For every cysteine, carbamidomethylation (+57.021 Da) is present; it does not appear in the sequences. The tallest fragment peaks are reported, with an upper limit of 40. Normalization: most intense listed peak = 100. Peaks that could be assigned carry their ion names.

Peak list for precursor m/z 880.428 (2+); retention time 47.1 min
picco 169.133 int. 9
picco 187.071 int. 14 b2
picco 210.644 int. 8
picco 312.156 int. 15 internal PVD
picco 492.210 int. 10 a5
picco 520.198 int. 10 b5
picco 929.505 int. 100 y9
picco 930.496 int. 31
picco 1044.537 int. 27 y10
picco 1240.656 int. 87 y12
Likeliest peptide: GEGEFPVDPASSVEALR
Posterior probability: 0.90
Competing matches: none in contention
Modifications: none
Explained intensity: 85%
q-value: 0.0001
Protein: Gfo/Idh/MocA family oxidoreductase (RAM_47635, A0A9R0PA01)
Residues: 315-331
Measured neutral mass: 1758.841 Da
Order taken from the database: G1-E2, G3-F5, P6-V7, P9-R17

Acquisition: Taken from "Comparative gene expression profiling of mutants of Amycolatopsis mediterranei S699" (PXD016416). Sampled organism(s): Amycolatopsis mediterranei S699. Experimental condition: material: cells. The protein sample was treated with trypsin for digestion. Instrument of acquisition: Q Exactive.